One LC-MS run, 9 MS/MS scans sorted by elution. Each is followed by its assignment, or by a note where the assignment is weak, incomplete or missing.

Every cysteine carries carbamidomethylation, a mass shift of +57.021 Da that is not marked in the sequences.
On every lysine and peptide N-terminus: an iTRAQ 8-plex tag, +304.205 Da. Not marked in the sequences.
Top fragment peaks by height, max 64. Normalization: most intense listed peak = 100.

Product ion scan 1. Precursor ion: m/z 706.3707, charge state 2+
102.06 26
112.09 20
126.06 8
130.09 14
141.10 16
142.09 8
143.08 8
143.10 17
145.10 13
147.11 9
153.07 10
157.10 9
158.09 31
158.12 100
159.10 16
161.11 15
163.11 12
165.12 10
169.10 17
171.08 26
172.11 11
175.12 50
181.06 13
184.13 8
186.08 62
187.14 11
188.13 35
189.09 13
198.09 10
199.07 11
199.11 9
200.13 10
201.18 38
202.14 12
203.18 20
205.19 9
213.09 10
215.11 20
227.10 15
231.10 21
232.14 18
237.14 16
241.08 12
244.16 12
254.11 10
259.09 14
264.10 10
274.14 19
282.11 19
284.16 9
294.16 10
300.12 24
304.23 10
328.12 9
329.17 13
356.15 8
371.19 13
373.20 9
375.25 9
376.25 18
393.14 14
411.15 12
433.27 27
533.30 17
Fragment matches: 175.12 y1, 158.09 y1-NH3, 433.27 b1, 102.06 imm(E), 112.09 imm(R-NH3), 215.11 y2-NH3, 232.14 y2, 533.30 y5
Shortlist:
1) QSTEESTIGR (prob. 0.90)
Theoretical neutral mass: 1410.7257 Da

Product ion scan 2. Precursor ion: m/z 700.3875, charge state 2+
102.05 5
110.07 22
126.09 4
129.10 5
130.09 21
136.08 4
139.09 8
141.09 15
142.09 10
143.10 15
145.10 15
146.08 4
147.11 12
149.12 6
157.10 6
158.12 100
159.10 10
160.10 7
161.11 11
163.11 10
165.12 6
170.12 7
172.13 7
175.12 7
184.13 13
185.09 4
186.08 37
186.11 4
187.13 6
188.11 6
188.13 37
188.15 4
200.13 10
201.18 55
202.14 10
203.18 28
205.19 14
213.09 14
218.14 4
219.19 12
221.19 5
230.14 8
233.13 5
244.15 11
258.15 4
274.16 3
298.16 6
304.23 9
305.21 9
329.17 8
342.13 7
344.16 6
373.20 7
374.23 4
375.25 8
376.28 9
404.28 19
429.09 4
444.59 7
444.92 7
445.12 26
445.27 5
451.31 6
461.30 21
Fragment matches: 461.30 b2, 404.28 b1, 305.21 cleaved tag, 376.28 a1, 451.31 y1, 102.05 imm(E)
Shortlist:
1) VGM(+15.99)PDEK (prob. 0.90)
Theoretical neutral mass: 1398.7638 Da

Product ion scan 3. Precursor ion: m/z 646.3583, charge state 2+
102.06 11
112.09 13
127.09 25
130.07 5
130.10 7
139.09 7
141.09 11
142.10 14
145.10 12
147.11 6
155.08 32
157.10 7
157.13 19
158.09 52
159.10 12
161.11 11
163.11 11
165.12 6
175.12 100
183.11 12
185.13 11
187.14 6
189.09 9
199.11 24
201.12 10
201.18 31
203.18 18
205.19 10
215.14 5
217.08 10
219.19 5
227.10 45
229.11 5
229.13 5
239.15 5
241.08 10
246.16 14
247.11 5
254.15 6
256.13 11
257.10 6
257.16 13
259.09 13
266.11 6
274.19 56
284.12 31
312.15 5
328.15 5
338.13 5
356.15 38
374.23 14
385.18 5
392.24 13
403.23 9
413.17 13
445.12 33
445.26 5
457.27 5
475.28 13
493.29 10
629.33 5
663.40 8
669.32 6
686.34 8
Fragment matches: 175.12 y1, 274.19 y2, 158.09 y1-NH3, 356.15 int(PEE), 284.12 int(GPE), 112.09 imm(R-NH3), 392.24 b1, 257.16 y2-NH3, 475.28 b2-H2O, 413.17 int(GPEE), 102.06 imm(E), 493.29 b2, 403.23 y3, 686.34 y6, 663.40 b4, 266.11 int(GPE-H2O), 669.32 y6-NH3, 338.13 int(PEE-H2O), 629.33 y5
Shortlist:
1) STLGPEEVR (prob. 0.99)
Theoretical neutral mass: 1290.7086 Da

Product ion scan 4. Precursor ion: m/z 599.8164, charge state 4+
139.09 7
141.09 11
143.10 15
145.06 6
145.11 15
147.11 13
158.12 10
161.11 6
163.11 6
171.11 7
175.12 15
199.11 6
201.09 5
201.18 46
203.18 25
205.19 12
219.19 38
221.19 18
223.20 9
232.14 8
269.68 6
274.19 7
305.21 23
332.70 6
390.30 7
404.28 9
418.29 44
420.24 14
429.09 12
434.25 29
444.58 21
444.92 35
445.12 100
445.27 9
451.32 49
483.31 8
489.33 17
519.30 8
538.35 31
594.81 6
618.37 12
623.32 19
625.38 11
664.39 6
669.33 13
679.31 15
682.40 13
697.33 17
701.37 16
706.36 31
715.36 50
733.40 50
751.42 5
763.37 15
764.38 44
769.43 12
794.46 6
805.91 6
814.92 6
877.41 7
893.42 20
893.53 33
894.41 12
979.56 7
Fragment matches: 733.40 b4, 715.36 b11 2+, 451.32 y1, 418.29 b1, 538.35 y2, 706.36 b11-H2O 2+, 305.21 cleaved tag, 623.32 b9 2+, 489.33 b2, 682.40 y4, 769.43 y5, 618.37 b3, 625.38 y3, 390.30 a1, 594.81 b8 2+, 269.68 y2 2+, 664.39 y4-H2O, 332.70 y4-H2O 2+, 751.42 y5-H2O
Shortlist:
1) IAEDPSRDGPSPTSGSSK (prob. 0.99)
Theoretical neutral mass: 2395.2441 Da

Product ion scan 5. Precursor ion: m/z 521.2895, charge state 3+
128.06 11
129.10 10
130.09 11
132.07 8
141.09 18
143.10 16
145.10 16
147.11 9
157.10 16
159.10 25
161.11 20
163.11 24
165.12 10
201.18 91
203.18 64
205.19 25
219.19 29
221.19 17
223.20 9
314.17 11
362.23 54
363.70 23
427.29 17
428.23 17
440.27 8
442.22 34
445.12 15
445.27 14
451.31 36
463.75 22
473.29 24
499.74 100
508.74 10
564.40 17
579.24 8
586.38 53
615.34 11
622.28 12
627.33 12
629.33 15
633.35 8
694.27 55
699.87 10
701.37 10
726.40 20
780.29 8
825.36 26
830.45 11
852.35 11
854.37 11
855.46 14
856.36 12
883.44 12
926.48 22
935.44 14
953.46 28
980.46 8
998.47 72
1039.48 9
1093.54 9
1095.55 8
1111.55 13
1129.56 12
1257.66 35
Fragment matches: 998.47 b6, 451.31 y1, 564.40 y2, 1111.55 b7, 1093.54 b7-H2O, 980.46 b6-H2O
Shortlist:
1) EMM(+15.99)SQALK (prob. 0.50)
2) EM(+15.99)MSQALK (prob. 0.40)
The doubt is over which residue is modified.

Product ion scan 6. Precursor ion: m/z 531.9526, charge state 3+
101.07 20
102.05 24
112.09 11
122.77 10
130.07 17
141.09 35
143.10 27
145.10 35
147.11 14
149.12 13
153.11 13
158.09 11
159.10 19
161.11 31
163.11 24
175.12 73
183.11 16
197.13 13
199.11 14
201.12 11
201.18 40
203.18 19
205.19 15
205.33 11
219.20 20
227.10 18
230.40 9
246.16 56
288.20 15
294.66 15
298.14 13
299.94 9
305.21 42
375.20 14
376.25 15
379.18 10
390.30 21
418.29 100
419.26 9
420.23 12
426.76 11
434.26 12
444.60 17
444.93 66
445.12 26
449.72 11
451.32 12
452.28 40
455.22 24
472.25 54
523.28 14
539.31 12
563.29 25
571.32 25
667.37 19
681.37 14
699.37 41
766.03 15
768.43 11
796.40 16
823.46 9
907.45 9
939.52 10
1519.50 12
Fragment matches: 175.12 y1, 246.16 y2, 472.25 y4, 305.21 cleaved tag, 699.37 y6, 452.28 b1, 571.32 y5, 455.22 y4-NH3, 102.05 imm(E), 101.07 imm(Q), 667.37 b3, 796.40 b4, 375.20 y3, 681.37 y6-H2O, 298.14 int(PEA), 539.31 b2, 158.09 y1-NH3, 112.09 imm(R-NH3)
Shortlist:
1) FSQEVQVPEAR (prob. 0.99)
Theoretical neutral mass: 1592.8465 Da

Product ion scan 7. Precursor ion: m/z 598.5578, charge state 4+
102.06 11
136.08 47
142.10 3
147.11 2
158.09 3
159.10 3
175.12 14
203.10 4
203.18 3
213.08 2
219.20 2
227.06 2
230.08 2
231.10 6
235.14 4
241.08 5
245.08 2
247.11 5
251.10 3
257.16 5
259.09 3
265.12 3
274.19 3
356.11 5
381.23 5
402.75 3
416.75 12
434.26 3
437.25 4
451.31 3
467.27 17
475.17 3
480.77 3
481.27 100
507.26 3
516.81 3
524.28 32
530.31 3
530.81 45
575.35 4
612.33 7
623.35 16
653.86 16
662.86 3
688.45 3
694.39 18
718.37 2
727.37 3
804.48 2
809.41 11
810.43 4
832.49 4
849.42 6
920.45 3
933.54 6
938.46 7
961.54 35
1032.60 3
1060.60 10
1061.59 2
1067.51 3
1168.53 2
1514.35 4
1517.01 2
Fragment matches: 481.27 b7 2+, 136.08 imm(Y), 530.81 b8 2+, 961.54 b7, 524.28 y4, 694.39 y6, 653.86 b10-H2O 2+, 623.35 y5, 175.12 y1, 416.75 b6 2+, 809.41 y7, 102.06 imm(E), 1060.60 b8, 612.33 b9 2+, 938.46 y8, 849.42 b13 2+, 231.10 int(TE), 933.54 a7, 381.23 b5 2+, 257.16 y2-NH3, 241.08 int(EE-H2O), 247.11 int(YT-H2O), 575.35 b3, 203.10 int(TE-CO), 810.43 y7 iso1, 437.25 y3, 832.49 b6, 727.37 b11 2+, 920.45 y8-H2O, 1032.60 a8, 507.26 y4-NH3, 1067.51 y9, 274.19 y2, 662.86 b10 2+, 259.09 int(EE), 158.09 y1-NH3, 265.12 int(YT), 251.10 int(SY), 475.17 int(TEED), 1061.59 b8 iso1, 227.06 int(ED-H2O), 1168.53 y10, 213.08 int(TE-H2O), 718.37 b11-H2O 2+, 245.08 int(ED)
Shortlist:
1) RGGVSAEVYTEEDAVSYVR (prob. 0.99)
Theoretical neutral mass: 2390.2021 Da

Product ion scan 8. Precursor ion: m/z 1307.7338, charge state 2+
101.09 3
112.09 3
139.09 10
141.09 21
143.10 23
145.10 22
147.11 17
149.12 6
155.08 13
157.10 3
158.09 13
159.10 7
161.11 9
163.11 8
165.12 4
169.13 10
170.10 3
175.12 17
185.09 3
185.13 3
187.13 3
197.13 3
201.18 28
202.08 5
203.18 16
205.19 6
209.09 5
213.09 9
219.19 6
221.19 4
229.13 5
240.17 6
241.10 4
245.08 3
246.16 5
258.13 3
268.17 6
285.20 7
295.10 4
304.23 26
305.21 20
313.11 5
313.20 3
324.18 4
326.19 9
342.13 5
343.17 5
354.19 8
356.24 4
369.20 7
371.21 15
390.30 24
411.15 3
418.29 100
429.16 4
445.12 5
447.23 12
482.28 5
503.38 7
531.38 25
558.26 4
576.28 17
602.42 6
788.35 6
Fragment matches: 418.29 b1, 531.38 b2, 390.30 a1, 305.21 cleaved tag, 576.28 y5, 175.12 y1, 158.09 y1-NH3, 447.23 y4, 503.38 a2, 602.42 b3, 788.35 y7, 268.17 int(PGI), 343.17 y3-NH3, 229.13 y2-NH3, 342.13 int(EPD), 246.16 y2, 558.26 y5-H2O, 429.16 int(PDES), 112.09 imm(R-NH3)
Shortlist:
1) LLAEPVPGIKAEPDESNAR (prob. 0.90)
Theoretical neutral mass: 2613.4587 Da

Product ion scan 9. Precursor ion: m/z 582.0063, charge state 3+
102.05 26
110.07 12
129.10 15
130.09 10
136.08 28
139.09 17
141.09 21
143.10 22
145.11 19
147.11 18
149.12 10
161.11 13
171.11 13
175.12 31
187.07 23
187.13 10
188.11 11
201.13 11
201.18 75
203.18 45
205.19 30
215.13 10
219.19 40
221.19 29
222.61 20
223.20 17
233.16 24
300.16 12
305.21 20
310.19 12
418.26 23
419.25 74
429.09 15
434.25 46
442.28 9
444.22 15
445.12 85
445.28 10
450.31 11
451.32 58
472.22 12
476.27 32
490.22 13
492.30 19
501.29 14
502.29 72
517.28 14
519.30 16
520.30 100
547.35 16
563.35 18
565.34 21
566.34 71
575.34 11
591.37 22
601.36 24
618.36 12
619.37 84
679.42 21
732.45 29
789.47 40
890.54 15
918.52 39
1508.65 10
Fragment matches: 520.30 b2, 619.37 b3, 419.25 b1, 502.29 b2-H2O, 566.34 y2, 451.32 y1, 789.47 b5, 918.52 b6, 732.45 b4, 102.05 imm(E), 601.36 b3-H2O, 591.37 a3, 679.42 y3, 305.21 cleaved tag, 492.30 a2, 300.16 int(LGE)
Shortlist:
1) NTVLGEFIDK (prob. 0.99)
Theoretical neutral mass: 1743.0028 Da

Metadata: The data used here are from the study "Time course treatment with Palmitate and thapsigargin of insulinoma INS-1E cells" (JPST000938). In terms of species, the sample is from Rattus rattus. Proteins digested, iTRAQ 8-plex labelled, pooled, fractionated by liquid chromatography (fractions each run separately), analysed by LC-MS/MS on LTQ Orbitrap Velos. Recorded for this sample: material: INS-1E insulinoma cells; strain: INS-1E. Enzymatic digestion was performed using trypsin. How were the spectra acquired? On LTQ Orbitrap Velos, using HCD.